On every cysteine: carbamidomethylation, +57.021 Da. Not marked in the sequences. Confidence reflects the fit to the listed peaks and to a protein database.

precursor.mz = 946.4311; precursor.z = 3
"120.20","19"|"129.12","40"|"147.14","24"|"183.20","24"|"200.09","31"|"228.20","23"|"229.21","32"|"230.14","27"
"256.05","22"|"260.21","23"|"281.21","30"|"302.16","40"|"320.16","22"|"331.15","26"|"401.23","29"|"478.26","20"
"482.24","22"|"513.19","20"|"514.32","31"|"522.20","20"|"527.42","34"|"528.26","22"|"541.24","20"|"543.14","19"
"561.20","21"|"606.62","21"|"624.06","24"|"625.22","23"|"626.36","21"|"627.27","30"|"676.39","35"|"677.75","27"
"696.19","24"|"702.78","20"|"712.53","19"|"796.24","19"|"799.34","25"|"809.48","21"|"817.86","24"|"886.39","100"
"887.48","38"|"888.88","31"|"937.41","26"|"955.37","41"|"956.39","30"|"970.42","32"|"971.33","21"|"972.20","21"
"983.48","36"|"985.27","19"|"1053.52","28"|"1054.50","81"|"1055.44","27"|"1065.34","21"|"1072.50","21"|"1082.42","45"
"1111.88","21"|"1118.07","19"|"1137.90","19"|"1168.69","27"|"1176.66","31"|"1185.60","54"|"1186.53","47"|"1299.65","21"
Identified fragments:
mz,ion
147.14,y1
260.21,y2
331.15,y3
561.20,y5
281.21,y5(2+)
676.39,y6
886.39,y8
1053.52,y9
229.21,b2
970.42,b8
1185.60,b10
129.12,y1-H2O
478.26,y9-H3PO4(2+)
1072.50,b19-H2O(2+)
1054.50,b9-NH3 or y10-H3PO4
120.20,F immonium
887.48,y8 iso1
971.33,b8 iso1
1186.53,b10 iso1
Best candidate: LDIFHDNDTNLNDGTVS[+79.9663]PLDDDALK
Conf.: 95%
Error: +9.7 ppm
Matched intensity: 38%
Backbone bonds with an ion: 10 of 24
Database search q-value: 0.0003
Species: Saccharomyces cerevisiae
Observed mass: 2836.271 Da
Stretches of unproven order: L1-D2, I3-D8, T9-N10, L11-V16, P18-L19

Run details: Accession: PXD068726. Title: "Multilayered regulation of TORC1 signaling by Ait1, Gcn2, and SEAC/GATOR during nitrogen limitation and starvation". Sample organism: Saccharomyces cerevisiae. Proteins were cut into peptides with trypsin. Run on Orbitrap Fusion Lumos. Fragment masses are of low resolution, good to about 0.5 m/z.